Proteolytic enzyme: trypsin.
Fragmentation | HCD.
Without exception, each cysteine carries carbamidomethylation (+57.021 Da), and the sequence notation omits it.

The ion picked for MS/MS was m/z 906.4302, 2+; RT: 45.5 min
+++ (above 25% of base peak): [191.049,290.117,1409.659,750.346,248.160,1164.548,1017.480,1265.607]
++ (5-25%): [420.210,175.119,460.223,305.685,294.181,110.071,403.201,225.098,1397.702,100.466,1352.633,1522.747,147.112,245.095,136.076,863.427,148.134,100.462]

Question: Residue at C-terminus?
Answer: That is arginine (R).

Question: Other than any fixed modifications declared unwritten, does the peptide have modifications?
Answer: Yes, record carbamylation on the N-terminus and oxidation on M1.

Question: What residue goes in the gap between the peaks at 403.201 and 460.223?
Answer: The gap comes to 57.022. The residue that fits is glycine (G), residue mass 57.021.

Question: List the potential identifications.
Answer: [+43.0058]-M[+15.9949]VLGSTFEDEQEVIR (90%)

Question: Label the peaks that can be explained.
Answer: 175.119 = y1 | 1017.480 = y8 | 1164.548 = y9 | 1265.607 = y10 | 1352.633 = y11 | 1409.659 = y12 | 1522.747 = y13 | 191.049 = b1 | 290.117 = b2 | 403.201 = b3 | 460.223 = b4